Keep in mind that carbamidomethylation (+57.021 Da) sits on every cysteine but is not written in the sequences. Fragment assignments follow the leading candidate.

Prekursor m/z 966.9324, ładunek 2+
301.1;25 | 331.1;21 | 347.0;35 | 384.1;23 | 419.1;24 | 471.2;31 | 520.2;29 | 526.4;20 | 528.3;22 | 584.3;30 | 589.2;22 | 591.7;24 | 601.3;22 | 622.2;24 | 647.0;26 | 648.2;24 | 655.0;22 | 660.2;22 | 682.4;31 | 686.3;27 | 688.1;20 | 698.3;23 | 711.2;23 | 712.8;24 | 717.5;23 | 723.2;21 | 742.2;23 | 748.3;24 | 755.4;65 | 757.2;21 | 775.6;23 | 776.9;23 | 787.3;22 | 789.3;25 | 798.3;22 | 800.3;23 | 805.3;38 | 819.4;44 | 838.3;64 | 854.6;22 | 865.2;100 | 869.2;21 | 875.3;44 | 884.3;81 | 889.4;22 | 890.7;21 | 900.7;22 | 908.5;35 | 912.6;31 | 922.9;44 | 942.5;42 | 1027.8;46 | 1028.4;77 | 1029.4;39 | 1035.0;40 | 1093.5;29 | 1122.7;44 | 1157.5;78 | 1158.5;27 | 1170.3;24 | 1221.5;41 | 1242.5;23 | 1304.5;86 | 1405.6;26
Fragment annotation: 819.4 -> y7 | 1221.5 -> y10 +ECI | 301.1 -> b4
Proposed sequence: GGADYTFECIGNINVM[Oxidation]R, probability 0.90
Elemental formula: C81H125N23O28S2; Calculated monoisotopic mass: 1931.8506 Da; Error: -0.2 ppm; Explained intensity: 5%; Bonds covered: 3 of 16; Precursor neutral mass: 1931.850 Da; Residues whose order the peaks leave open: G1-D4, Y5-F7, E8-I10, G11-R17

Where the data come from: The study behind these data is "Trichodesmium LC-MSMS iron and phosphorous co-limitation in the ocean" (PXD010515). Taxon: Trichodesmium erythraeum IMS101. Trichodesmium erythraeum IMS101 was grown under replete, iron-limited, phosphorus-limited and Fe/P co-limited conditions. Cell lines had been selected under 380 or 750 ppm CO2 for about 7 years. The study compares label-free proteomes across nutrient and CO2 treatments with three biological replicates each. Experimental condition: strain: IMS101. Digestion was done with trypsin. Instrument used: Orbitrap Fusion. Fragment tolerance: 0.5 m/z.